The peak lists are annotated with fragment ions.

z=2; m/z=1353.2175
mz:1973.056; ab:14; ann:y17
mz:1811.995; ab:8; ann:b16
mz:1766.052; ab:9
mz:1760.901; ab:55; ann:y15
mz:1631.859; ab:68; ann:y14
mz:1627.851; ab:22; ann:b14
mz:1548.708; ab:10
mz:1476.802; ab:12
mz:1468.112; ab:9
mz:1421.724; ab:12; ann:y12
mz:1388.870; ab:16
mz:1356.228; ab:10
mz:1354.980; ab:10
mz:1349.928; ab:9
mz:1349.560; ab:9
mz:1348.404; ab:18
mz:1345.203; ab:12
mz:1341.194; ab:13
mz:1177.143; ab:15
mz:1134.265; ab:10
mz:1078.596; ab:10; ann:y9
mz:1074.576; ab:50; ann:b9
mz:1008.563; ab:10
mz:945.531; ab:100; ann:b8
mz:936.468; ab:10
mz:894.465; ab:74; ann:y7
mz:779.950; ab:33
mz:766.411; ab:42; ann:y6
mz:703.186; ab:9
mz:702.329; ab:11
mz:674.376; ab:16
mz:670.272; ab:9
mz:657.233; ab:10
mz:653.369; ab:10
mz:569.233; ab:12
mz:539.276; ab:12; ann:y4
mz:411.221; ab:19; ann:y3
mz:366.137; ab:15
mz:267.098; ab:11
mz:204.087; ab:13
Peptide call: DIEVLYLVEPIDEVAIQNLQTYK, 90%
Chemical formula: C124H197N27O40
Precursor error: -0.2 ppm
Share of listed intensity explained: 60%
Stretches of unproven order: D1-Y6, L7-V8, P10-I11, D12-V14, A15-I16, N18-L19, T21-K23

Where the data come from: This one is from Arabidopsis thaliana. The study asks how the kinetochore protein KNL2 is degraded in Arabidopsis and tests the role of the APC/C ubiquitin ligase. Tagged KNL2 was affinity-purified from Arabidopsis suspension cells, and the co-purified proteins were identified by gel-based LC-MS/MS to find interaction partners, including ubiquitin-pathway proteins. Protein digestion was performed with trypsin. Instrument for these spectra: maXis.